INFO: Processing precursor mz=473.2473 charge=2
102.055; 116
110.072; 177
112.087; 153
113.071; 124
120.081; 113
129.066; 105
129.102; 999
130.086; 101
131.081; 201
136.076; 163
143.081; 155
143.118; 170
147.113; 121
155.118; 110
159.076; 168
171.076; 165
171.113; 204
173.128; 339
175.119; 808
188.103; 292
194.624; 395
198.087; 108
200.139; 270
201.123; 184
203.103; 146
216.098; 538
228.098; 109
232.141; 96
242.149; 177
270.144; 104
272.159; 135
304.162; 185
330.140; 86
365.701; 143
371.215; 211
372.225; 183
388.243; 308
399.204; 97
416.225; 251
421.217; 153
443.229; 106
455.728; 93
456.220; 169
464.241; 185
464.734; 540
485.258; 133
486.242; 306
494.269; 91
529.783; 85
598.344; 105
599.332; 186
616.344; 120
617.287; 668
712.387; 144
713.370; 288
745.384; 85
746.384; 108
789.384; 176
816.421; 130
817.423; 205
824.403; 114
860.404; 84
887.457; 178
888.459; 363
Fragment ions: 112.087 imm(R-NH3), 175.119 y1, 188.103 a2, 198.087 b2-H2O, 216.098 b2, 330.140 b3, 365.701 y6++, 371.215 y3-NH3, 388.243 y3, 416.225 y7++, 443.229 b4, 464.241 prec-H2O++, 464.734 prec-NH3++, 485.258 y4-H2O, 486.242 y4-NH3, 598.344 y5-H2O, 599.332 y5-NH3, 712.387 y6-H2O, 713.370 y6-NH3
First choice: NTNIDGRR
Chance of being right: 0.99
Precursor mass error: +1.3 ppm
Matched intensity: 37%
Backbone bonds with an ion: 6 of 7
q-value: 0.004
Residues the ladder does not order: G6-R7

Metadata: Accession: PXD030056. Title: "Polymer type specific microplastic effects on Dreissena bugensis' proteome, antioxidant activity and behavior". The specimen is from Dreissena rostriformis bugensis. Recorded for this sample: material: digestive gland. The sample was digested using trypsin. The mass spectrometer was Q Exactive HF-X.